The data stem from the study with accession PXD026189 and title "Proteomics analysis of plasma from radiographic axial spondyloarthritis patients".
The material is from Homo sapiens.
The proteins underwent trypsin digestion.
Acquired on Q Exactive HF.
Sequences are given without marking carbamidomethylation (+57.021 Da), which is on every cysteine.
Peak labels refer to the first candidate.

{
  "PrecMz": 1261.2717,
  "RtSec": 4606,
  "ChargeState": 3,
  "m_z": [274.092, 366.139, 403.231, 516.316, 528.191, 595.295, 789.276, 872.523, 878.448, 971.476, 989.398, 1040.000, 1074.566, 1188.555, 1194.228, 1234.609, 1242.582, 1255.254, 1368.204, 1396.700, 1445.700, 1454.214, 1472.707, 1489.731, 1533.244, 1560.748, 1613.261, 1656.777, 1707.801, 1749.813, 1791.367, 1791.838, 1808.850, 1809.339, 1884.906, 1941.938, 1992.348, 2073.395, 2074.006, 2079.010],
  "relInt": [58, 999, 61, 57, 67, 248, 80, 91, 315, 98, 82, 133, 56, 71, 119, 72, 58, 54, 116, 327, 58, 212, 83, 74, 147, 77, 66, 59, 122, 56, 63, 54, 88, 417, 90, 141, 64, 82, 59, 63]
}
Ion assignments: 403.23 is y4, 516.32 is y5, 872.52 is y8, 1074.57 is y10, 1560.75 is y13, 1884.91 is y16, 1941.94 is y17, 971.48 is y17²⁺, 2079.01 is y18, 1040.00 is y18²⁺, 1234.61 is y21²⁺, 1368.20 is y24²⁺, 1396.70 is y25²⁺, 1454.21 is y26²⁺, 1489.73 is y27²⁺, 1533.24 is y28²⁺, 1613.26 is y29²⁺, 1656.78 is y30²⁺, 1194.23 is y33³⁺, 989.40 is b10, 1445.70 is y26-NH3²⁺, 1808.85 is b34-H2O²⁺, 1809.34 is b34-NH3²⁺, 1255.25 is parent-NH3³⁺
Possible sequences:
#1 SLGPNSCSAN[Deamidated]GPGLYLIHGPNLYCYSDVEKLNAAK selected as M+1, probable
PTMs: deamidation on N10; Monoisotopic mass: 3779.7923 Da; Explained intensity: 53%; Protein match: Hemopexin (HPX, P02790); Species: Homo sapiens; Residues whose order the peaks leave open: S1-L2, G3-N5, P12-L14, Y15-I17, P20-L22, Y23-Y25, S26-D27, V28-K30, N32-K35